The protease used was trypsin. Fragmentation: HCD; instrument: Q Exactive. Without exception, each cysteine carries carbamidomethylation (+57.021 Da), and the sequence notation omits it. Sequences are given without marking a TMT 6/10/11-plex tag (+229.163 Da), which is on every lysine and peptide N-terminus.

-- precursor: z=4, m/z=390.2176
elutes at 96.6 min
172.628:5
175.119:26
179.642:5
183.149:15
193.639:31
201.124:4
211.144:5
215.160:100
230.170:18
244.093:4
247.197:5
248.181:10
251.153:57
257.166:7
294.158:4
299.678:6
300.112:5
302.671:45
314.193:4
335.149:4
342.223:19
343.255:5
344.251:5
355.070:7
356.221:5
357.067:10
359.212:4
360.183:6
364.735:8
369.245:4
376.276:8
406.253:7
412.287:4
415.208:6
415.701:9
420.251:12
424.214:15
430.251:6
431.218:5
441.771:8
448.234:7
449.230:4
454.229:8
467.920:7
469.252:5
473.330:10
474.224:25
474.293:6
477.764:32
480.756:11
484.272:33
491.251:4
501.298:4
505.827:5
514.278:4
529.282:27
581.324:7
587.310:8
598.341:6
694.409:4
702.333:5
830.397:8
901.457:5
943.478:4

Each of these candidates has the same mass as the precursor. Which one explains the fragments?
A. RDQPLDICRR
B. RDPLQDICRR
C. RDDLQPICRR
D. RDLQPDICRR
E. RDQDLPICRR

Choice B (RDPLQDICRR).

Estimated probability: 99%
Marked peaks: 251.153 b2++ | 302.671 y4++ | 484.272 b2-NH3 | 477.764 b6++ | 193.639 b1++ | 529.282 y8++ | 175.119 y1 | 474.224 y3-NH3 | 230.170 whole tag | 183.149 int. PL-CO | 424.214 y6++ | 420.251 b5++ | 480.756 y7++ | 415.701 y6-NH3++ | 830.397 y6-NH3 | 587.310 y4-NH3 | 454.229 int. DPLQ | 581.324 b3-NH3 | 299.678 b3++ | 360.183 y5++ | 415.208 y6-H2O++ | 356.221 b4++ | 702.333 y5-NH3 | 211.144 int. PL | 469.252 b6-NH3++ | 491.251 y3 | 694.409 b4-NH3 | 501.298 b2 | 244.093 int. QD | 294.158 y4-NH3++ | 943.478 y7-NH3 | 314.193 y2-NH3